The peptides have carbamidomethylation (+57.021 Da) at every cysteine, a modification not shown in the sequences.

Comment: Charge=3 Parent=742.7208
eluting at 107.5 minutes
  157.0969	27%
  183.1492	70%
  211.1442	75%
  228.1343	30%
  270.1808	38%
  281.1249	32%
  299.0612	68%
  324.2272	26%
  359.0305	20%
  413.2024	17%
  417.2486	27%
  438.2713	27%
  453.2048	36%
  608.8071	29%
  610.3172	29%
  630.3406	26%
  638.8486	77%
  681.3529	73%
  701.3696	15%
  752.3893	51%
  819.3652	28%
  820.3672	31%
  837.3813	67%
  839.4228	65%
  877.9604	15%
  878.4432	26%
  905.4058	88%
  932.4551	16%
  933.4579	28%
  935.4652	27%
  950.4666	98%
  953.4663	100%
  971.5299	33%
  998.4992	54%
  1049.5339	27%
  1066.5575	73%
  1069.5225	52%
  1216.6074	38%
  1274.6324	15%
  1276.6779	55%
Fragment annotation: y5 610.3172, y6 681.3529, y7 752.3893, y8 839.4228, y9 953.4663, y10 1066.5575, y12 1276.6779, y12++ 638.8486, y19++ 1049.5339, b7 837.3813, b8 950.4666, y9-H2O 935.4652, y12-NH3++ 630.3406, b7-H2O 819.3652, b7-NH3 820.3672, b8-H2O 932.4551, IP-CO internal 183.1492, IP internal 211.1442, LN internal 228.1343, IPI internal 324.2272, PILN internal 438.2713
Best match: QIYM(+15.99)DLGIPILNSAASYNVK
Match confidence: very likely, 90%
Other possibilities: nothing close
Precursor mass error: +0.2 ppm
Protein: AT-rich interactive domain-containing protein 4A (ARID4A, P29374)
Location: 367-386
Taxon: Homo sapiens
Residues whose order the peaks leave open: I2-G7, P9-I10, S16-K20

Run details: Sample organism: Homo sapiens. Recorded for this sample: strain: U2OS; treatment: hydroxyurea; time: 24 h; extract: His10-SUMO-2 conjugate purification (denaturing). Proteolysis was carried out with trypsin. Method used for fragmentation: HCD.